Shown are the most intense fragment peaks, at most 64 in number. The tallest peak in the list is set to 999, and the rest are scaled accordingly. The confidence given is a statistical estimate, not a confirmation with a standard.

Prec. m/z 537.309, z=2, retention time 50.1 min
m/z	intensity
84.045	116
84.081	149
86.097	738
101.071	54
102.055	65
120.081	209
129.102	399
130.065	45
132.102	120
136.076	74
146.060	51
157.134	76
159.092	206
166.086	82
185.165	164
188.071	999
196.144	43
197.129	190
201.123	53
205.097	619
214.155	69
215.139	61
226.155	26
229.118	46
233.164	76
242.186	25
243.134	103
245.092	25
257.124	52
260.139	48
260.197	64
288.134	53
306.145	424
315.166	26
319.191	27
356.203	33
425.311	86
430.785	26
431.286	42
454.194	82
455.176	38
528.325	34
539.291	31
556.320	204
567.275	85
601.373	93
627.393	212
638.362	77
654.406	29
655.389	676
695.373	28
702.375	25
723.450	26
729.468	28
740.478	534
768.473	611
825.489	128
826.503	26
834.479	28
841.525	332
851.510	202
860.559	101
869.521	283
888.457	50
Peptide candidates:
1) QARTVVLTW, 0.99
Intensity explained: 59%
Cleavages seen: 5 of 8
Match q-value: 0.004
Protein match: Fibronectin type-III domain-containing protein 3A (FNDC3A, Q9Y2H6)
Species: Homo sapiens
Neutral mass: 1072.603 Da
Stretches of unproven order: Q1-R3, T4-V5
Fragment ions: 84.045 is imm Q-NH3, 86.097 is imm L/I, 101.071 is a1+, 159.092 is imm W, 197.129 is internal-LT-H2O, 201.123 is internal-TV, 205.097 is y1+, 215.139 is internal-LT, 288.134 is y2-H2O+, 306.145 is y2+, 319.191 is b6-H2O++, 356.203 is b3+, 528.325 is a5+, 539.291 is b5-NH3+, 556.320 is b5+, 627.393 is a6+, 638.362 is b6-NH3+, 655.389 is b6+, 740.478 is a7+, 768.473 is b7+, 841.525 is a8+, 851.510 is b8-H2O+, 869.521 is b8+

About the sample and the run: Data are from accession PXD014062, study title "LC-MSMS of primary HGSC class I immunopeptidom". Sample: Homo sapiens. Sample details: material: ovarian tumor tissue; clinical group: high-grade serous ovarian carcinoma; extract: MHC class I immunoprecipitated peptides (W6/32). Protease treatment was omitted before the peptides were measured. MS instrument: Q Exactive HF.